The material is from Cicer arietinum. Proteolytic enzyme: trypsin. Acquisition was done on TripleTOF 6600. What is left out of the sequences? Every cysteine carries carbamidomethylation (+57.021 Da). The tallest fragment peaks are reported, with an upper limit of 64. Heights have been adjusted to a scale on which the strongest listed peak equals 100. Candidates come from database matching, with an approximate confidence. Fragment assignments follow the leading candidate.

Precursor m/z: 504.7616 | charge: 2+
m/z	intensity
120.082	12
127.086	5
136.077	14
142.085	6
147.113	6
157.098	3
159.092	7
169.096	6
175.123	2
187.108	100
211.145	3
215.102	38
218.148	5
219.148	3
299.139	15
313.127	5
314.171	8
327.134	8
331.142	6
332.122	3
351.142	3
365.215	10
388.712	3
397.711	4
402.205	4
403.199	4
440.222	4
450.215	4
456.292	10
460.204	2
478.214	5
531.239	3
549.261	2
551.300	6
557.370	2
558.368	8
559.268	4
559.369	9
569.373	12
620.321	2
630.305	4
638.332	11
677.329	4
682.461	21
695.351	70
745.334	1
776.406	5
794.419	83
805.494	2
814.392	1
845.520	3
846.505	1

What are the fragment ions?
y1 147.113, y2 218.148, y3 365.215, y4 551.300, y5 638.332, y6 695.351, y7 794.419, y7++ 397.711, b2 215.102, b3 314.171, y5-H2O 620.321, y6-H2O 677.329, y7-H2O 776.406, y7-H2O++ 388.712, b5-H2O 440.222, a2 187.108, internal VG 157.098, internal GSW-H2O 313.127, internal GSW 331.142, F immonium 120.082, W immonium 159.092

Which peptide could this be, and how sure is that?
DVVGSWFAK
Confidence: very strong, 99%

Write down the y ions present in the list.
y1, y2, y3, y4, y5, y6 and y7.